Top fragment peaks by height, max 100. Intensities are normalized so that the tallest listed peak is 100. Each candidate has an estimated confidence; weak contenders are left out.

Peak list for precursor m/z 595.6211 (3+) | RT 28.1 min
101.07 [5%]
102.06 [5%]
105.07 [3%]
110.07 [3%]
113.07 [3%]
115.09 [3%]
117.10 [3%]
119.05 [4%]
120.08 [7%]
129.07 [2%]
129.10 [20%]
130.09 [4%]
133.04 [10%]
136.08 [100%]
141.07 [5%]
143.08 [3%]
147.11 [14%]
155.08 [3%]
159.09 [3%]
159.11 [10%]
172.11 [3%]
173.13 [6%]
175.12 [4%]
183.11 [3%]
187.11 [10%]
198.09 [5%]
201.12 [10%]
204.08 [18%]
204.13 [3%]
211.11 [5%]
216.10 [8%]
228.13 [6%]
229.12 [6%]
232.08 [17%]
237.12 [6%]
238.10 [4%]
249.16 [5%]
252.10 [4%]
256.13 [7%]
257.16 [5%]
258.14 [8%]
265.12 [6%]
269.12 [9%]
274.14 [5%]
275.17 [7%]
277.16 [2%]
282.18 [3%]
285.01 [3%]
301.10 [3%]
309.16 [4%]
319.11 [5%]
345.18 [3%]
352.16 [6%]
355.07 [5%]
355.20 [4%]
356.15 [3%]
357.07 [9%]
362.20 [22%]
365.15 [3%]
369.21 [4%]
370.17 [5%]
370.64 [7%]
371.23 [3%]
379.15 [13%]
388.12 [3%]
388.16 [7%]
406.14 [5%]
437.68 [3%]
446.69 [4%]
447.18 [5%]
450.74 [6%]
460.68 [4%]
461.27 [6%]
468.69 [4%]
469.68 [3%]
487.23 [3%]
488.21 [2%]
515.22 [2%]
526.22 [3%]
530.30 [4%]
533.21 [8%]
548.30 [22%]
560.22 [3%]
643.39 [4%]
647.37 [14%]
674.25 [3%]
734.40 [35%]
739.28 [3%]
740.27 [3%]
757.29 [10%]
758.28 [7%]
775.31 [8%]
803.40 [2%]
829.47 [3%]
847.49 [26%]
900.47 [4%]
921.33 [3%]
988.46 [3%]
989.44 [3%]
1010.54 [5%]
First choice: C(cam)ASSPGNTYLSVSVSQK, confident, 99%
Mods: carbamidomethylation on C1 | Matched intensity: 69% | Taxon: Salmo salar | Observed mass: 1783.841 Da | Order not shown by the fragments: C1-A2, P5-G6
Fragment annotation: 101.07 -> Imm-Q; 129.10 -> y1-H2O; 130.09 -> y1-NH3; 133.04 -> a1; 136.08 -> Imm-Y; 147.11 -> y1; 155.08 -> internal-PG; 159.11 -> internal-SV-CO; 173.13 -> internal-LS-CO; 183.11 -> internal-LS-H2O; 187.11 -> internal-SV; 198.09 -> internal-NT-H2O; 201.12 -> internal-LS; 204.08 -> a2; 216.10 -> internal-NT; 232.08 -> b2; 237.12 -> internal-TY-CO; 249.16 -> internal-YL-CO; 256.13 -> internal-SVS-H2O; 257.16 -> y2-H2O; 258.14 -> y2-NH3; 265.12 -> internal-TY; 269.12 -> internal-PGN; 274.14 -> internal-SVS; 275.17 -> y2; 277.16 -> internal-YL; 301.10 -> b3-H2O; 319.11 -> b3; 345.18 -> y3-NH3; 356.15 -> internal-SPGN; 362.20 -> y3; 370.17 -> internal-PGNT; 406.14 -> b4; 461.27 -> y4; 530.30 -> y5-H2O; 548.30 -> y5; 560.22 -> b6; 647.37 -> y6; 674.25 -> b7; 734.40 -> y7; 757.29 -> b8-H2O; 758.28 -> b8-NH3; 775.31 -> b8; 829.47 -> y8-H2O; 847.49 -> y8; 921.33 -> b9-NH3; 1010.54 -> y9

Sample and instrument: Sample: Salmo salar. Sample conditions: material: blood serum. Proteolytic enzyme: trypsin. Acquired on Q Exactive with HCD.